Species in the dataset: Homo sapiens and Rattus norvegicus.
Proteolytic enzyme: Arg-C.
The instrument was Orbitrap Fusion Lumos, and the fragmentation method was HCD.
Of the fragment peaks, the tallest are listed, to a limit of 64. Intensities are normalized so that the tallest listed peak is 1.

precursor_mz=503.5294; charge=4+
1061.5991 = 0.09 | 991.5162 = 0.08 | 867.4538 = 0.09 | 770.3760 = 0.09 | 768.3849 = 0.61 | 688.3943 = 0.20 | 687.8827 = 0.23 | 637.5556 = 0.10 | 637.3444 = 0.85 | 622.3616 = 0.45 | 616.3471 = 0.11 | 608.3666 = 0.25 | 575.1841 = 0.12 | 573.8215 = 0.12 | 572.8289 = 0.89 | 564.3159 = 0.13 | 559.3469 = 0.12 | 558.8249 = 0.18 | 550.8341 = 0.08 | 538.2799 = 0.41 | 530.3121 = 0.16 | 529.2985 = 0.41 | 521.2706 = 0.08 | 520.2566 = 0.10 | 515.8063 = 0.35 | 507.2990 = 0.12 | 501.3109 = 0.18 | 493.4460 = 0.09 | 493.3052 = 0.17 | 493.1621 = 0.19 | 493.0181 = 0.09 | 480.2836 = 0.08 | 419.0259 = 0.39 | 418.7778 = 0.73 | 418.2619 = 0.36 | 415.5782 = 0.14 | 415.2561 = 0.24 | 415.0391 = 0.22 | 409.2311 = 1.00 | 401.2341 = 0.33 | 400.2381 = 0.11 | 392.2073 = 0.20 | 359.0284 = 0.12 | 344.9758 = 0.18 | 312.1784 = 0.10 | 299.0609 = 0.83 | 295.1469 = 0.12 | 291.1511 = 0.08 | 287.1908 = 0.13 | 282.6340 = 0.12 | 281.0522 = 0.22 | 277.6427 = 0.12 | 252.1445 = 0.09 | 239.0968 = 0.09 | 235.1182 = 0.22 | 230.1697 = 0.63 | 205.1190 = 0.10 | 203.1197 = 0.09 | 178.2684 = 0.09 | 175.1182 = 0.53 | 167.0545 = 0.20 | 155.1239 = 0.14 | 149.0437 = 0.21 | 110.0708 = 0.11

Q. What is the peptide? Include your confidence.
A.
1) [TMT6plex]-GNQSGK[TMT6plex]NVMVEPHR (0.99)

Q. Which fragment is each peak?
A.
110.07,immonium H
175.12,y1+
205.12,y3++
230.17,intact tag
235.12,int PH
287.19,b1+
295.15,y2-NH3+
312.18,y2+
392.21,y3-NH3+
401.23,b2+
409.23,y3+
507.30,b6-NH3++
515.81,b6++
520.26,y4-H2O+
529.30,b3+
538.28,y4+
564.32,b7-NH3++
572.83,b7++
622.36,b8++
637.34,y5+
687.88,b9++
768.38,y6+
867.45,y7+

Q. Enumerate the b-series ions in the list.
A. b1, b2, b3, b6, b7, b8 and b9.

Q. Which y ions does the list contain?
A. y1, y2, y3, y4, y5, y6 and y7.